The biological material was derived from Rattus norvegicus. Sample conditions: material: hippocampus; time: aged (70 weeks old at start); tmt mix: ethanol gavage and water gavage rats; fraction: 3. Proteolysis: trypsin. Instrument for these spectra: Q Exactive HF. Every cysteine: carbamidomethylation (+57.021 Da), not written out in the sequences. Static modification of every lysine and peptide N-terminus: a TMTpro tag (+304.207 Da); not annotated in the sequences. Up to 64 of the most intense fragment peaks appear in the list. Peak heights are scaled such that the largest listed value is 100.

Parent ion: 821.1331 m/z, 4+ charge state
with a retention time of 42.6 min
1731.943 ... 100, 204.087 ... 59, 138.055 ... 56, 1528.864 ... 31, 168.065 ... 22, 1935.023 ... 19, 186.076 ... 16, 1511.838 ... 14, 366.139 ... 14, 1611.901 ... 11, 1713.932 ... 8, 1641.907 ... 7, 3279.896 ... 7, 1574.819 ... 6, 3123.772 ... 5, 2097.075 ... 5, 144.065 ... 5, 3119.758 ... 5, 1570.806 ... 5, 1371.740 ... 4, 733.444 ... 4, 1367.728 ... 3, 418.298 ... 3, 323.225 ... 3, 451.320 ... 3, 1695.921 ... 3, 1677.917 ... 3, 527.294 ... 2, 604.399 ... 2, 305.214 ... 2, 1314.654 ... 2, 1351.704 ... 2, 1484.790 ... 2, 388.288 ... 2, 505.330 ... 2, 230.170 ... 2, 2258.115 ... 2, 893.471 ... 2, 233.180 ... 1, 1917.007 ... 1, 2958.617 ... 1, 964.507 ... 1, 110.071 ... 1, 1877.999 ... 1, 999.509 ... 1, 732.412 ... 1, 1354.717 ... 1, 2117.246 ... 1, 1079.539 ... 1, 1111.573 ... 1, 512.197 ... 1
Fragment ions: oxonium HexNAc fragment (138.055); oxonium HexNAc fragment (144.065); oxonium HexNAc-2H2O (168.065); oxonium HexNAc-H2O (186.076); oxonium HexNAc (204.087); cleaved tag (305.214); oxonium HexHexNAc (366.139); b1 (418.298); y1 (451.320); b2 (505.330); oxonium HexHexNAcFuc (512.197); b3 (604.399); b4 (733.444); b5 (893.471); b6 (964.507); y7 (1111.573); Y0 (1528.864); Y1 (1731.943); Y1+Fuc (1877.999); Y2 (1935.023); Y3 (2097.075)
Peptide candidates:
  LSVECANK carrying about 1753 Da of N-glycan of unsettled composition: strong, 90%